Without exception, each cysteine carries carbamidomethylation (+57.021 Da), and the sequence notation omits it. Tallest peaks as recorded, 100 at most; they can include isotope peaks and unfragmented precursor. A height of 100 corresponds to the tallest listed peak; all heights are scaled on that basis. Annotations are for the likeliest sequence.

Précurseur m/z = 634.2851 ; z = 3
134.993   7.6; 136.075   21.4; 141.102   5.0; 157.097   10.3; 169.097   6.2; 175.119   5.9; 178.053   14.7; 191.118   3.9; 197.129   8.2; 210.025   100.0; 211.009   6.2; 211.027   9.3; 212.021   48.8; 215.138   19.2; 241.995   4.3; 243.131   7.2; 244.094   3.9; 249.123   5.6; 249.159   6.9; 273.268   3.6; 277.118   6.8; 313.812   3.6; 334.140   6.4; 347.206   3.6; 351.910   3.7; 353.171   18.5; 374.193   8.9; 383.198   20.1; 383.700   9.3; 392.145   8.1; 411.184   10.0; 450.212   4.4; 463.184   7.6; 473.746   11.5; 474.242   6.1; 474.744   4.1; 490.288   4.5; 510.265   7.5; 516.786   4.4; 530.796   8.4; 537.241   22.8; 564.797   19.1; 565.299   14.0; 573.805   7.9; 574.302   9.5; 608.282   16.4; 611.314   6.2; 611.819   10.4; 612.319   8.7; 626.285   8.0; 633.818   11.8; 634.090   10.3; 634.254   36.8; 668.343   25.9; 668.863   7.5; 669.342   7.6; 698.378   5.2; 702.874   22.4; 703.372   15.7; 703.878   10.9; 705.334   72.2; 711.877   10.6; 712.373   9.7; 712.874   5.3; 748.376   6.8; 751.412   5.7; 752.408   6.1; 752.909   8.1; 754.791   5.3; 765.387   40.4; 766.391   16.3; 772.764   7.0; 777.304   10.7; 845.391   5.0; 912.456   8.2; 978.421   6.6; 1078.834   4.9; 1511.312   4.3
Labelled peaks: 175.119 y1, 450.212 y4, 537.241 y5, 608.282 y6, 705.334 y7, 353.171 y7²⁺, 978.421 y10, 243.131 b2, 845.391 y9-H2O, 411.184 b4-H2O, 215.138 a2, 244.094 internal ADG, 334.140 internal ADF, 392.145 internal DFE, 463.184 internal ADFE
Possible sequences:
- EIADFEFADGTPASMSGR, highly likely
Formula: C81H121N21O30S | Theoretical neutral mass: 1899.8309 Da | Precursor mass error: +1.4 ppm | Bond coverage: 7 of 17 | Measured neutral mass: 1899.833 Da | Stretches of unproven order: E1-I2, A3-A8, D9-T11, M15-G17

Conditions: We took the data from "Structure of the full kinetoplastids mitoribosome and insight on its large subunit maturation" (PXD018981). Species listed for the study: Leishmania tarentolae and Trypanosoma cruzi cruzi. The enzyme used for digestion was trypsin. The data come from Q Exactive.